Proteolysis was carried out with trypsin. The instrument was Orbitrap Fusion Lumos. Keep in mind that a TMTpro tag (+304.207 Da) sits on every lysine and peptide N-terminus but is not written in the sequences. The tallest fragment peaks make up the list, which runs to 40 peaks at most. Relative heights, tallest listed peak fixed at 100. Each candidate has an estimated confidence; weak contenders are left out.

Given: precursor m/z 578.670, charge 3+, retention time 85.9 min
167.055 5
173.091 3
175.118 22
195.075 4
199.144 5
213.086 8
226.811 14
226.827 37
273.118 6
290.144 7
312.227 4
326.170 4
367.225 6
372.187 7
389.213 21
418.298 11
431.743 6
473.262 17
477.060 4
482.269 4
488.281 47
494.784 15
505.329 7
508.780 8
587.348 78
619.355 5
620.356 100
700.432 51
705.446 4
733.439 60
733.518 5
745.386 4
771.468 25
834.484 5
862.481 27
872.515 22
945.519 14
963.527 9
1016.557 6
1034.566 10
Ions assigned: y1 +R 175.118, y2 +D 290.144, y3 +V 389.213, y4 +V 488.281, y5 +V 587.348, y6 +I 700.432, y7 +A 771.468, y8 +T 872.515, b1 +L 418.298, b2 +S 505.329, b3 +D 620.356, b4 +L 733.439, b5 +E 862.481, b6 +T 963.527, b7 +A 1034.566, y2-NH3 273.118, y3-NH3 372.187, b6-H2O 945.519, b7-H2O 1016.557, a4 705.446, a5 834.484, int(TA) 173.091, int(VV) 199.144, int(IVV) 312.227
Top hit: LSDLETAIVVVDR - 0.99
Modifications: only the fixed ones | Formula: C70[13C]7H133N17[15N]2O25 | Calculated mass: 1732.9896 Da | Backbone bonds with an ion: 12 of 12